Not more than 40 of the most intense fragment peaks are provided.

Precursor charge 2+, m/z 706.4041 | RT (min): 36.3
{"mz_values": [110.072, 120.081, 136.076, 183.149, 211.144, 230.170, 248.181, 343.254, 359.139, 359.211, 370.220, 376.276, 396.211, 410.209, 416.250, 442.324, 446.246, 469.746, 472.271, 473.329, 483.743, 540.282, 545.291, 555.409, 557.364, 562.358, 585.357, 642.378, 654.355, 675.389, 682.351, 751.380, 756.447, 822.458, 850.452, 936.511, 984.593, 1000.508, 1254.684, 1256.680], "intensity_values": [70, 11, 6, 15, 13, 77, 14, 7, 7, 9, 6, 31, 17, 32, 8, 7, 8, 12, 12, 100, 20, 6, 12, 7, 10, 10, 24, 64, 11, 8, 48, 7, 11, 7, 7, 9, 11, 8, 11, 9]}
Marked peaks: 120.081 immonium F, 230.170 intact tag, 376.276 y1, 446.246 b2, 562.358 y2, 751.380 b5, 822.458 a6, 850.452 b6
Best candidate: [TMT6plex]-SEFTGVWK[TMT6plex] (0.65); or none of these (0.35)
Measured neutral mass: 1410.794 Da

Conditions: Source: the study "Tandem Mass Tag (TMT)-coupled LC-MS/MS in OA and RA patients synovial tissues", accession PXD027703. The sample was prepared from Homo sapiens. Conditions of this sample: run type: fraction series; material: synovial tissue; mixed groups: rheumatoid arthritis pools and osteoarthritis pools; extract: high pH reversed-phase peptide fraction. The sample was digested using trypsin. The instrument was Q Exactive, and the fragmentation method was HCD.